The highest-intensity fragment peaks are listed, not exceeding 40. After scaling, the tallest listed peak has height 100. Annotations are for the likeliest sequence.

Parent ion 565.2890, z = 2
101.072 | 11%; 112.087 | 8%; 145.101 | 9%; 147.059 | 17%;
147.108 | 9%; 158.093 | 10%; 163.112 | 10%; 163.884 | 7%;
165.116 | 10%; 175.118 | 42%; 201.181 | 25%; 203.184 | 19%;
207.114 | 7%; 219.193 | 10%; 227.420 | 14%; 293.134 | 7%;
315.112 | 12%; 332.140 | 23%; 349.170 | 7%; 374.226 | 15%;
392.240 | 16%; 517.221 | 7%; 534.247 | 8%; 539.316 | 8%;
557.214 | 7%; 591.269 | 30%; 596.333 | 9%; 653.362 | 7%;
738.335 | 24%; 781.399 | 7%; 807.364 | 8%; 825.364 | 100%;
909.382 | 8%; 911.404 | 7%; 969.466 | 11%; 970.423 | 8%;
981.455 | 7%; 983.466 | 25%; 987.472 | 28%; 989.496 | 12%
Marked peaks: y1 (175.12), y5 (591.27), y6 (738.34), y2-NH3 (332.14), b1 (392.24), imm Q (101.07), y1-NH3 (158.09), b3 (596.33), y4 (534.25), imm R-NH3 (112.09), b2 (539.32), b4 (653.36), y4-NH3 (517.22), b5 (781.40), y2 (349.17)
Possible peptides:
1. [+304.2054]-SFGGQC[+71.0371]R: high
PTMs: an iTRAQ 8-plex tag on the N-terminus and propionamide on C6 | Chemical formula: C40[13C]7H76N15[15N]O14S | Calculated mass: 1128.5653 Da | Error: -1.6 ppm | Share of listed intensity explained: 36% | Protein match: Complement component C7 (C7, A0A452EW20) | Organism: Capra hircus | Measured neutral mass: 1128.563 Da | Order taken from the database: none

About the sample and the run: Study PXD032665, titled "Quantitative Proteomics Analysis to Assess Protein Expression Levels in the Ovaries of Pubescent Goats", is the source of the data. Sample source (organism): Capra hircus. Enzyme used for proteolysis: trypsin. Instrument used: Q Exactive HF.